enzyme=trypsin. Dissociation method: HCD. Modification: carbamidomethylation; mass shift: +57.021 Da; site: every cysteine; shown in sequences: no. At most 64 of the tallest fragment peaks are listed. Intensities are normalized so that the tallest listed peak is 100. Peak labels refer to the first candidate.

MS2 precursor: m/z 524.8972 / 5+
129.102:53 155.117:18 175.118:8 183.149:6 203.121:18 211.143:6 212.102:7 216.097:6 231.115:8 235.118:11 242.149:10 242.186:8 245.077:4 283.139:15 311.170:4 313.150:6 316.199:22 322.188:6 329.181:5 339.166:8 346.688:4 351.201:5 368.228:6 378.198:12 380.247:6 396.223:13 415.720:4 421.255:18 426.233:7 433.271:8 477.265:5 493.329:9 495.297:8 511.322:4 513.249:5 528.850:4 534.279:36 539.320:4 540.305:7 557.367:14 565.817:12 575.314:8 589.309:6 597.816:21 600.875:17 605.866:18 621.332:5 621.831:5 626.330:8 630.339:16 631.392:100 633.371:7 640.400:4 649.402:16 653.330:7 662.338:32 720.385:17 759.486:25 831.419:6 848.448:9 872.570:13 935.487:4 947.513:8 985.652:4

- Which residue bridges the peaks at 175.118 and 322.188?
  Gap 147.070: phenylalanine (F), residue mass 147.068.

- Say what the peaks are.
  b2++ at 129.102; y1 at 175.118; int. PL-CO at 183.149; int. PL at 211.143; int. SGA at 216.097; int. PH at 235.118; int. GAL at 242.149; int. LK at 242.186; int. ED at 245.077; int. PSGA at 313.150; y5++ at 316.199; y2 at 322.188; int. SGAL at 329.181; y6++ at 380.247; y3 at 421.255; int. PSGAL at 426.233; y12+++ at 433.271; y8++ at 493.329; y9++ at 528.850; int. PSGALL at 539.320; b9++ at 540.305; b10-NH3++ at 589.309; b10++ at 597.816; y11++ at 600.875; b17+++ at 621.332; y5 at 631.392; y12-H2O++ at 640.400; y12++ at 649.402; b11-H2O++ at 653.330; b11++ at 662.338; y6 at 759.486; y7 at 872.570; y8 at 985.652

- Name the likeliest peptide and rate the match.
  - KKKPHLM[+15.9949]AEDEPSGALLKPLVFR (prob. 99%)

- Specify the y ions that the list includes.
  y1, y2, y3, y5, y6, y7, y8, y9, y11 and y12.

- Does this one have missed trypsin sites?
  2 (after K1 and K2).

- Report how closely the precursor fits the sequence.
  From the calculated m/z, 524.8987, an error of -2.8 ppm follows.

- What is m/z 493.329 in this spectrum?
  Ion y8++ is the peak at m/z 493.329: the last 8 residues (LLKPLVFR), charge 2+.